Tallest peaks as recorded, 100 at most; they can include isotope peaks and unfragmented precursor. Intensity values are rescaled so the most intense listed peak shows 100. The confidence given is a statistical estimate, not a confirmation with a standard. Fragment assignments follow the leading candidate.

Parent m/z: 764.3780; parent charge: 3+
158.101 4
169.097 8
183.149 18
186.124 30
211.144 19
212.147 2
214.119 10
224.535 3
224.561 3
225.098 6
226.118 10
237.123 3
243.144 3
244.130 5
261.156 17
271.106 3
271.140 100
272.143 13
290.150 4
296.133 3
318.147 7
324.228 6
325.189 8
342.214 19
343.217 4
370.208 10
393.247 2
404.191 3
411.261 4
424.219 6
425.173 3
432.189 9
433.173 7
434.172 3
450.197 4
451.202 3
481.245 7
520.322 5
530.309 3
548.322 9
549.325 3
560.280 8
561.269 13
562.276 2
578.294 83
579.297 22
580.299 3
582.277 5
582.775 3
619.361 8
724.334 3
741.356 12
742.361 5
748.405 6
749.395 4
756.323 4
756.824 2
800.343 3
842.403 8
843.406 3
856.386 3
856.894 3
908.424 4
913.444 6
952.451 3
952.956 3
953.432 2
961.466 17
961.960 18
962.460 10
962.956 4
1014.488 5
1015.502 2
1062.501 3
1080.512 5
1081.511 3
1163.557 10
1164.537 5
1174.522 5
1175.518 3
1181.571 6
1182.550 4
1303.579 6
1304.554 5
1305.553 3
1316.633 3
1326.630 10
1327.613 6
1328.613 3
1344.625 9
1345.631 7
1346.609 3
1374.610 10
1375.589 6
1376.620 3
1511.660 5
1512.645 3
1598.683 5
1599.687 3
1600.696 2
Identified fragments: int. PL-CO 183.149, int. VN-CO 186.124, int. PL 211.144, int. PL+i 212.147, int. VN 214.119, int. SH 225.098, a3 243.144, y2-NH3 244.130, y2 261.156, b3 271.140, b3+i 272.143, int. SHA 296.133, int. YPG 318.147, int. PLL 324.228, a4 342.214, a4+i 343.217, b4 370.208, int. PLLS 411.261, y3 424.219, int. PGYN 432.189, int. C(+57.02)TAT 434.172, y4 481.245, int. PLLSH 548.322, int. PLLSH+i 549.325, y5-NH3 561.269, y5-NH3+i 562.276, y5 578.294, y5+i 579.297, y5+2i 580.299, y6-NH3 724.334, y6 741.356, y6+i 742.361, y13^2 756.323, y13^2+i 756.824, y7 842.403, y7+i 843.406, y15^2 856.386, y15^2+i 856.894, y8 913.444, y17-H2O^2 952.451, y17-H2O^2+i 952.956, y17^2 961.466, y17^2+i 961.960, y17^2+2i 962.460, y17^2+3i 962.956, y9 1014.488, y10 1174.522, y10+i 1175.518, y11 1303.579, y12 1374.610, y13 1511.660, y14 1598.683, y14+i 1599.687, y14+2i 1600.696
Call: GVNVPLLSHAEC(+57.02)TATYPGYNK [very high, 99%]
Modifications: carbamidomethylation on C12; Calculated monoisotopic mass: 2290.1052 Da; Share of listed intensity explained: 73%; Backbone bonds with an ion: 16 of 20; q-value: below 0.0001; Measured neutral mass: 2290.112 Da; Order not shown by the fragments: G1-N3, P5-L6, N20-K21

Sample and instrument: In terms of species, the sample is from Streptomyces peucetius subsp. caesius. The digest was prepared with trypsin. For these measurements the instrument was Q Exactive HF and fragmentation was done by HCD.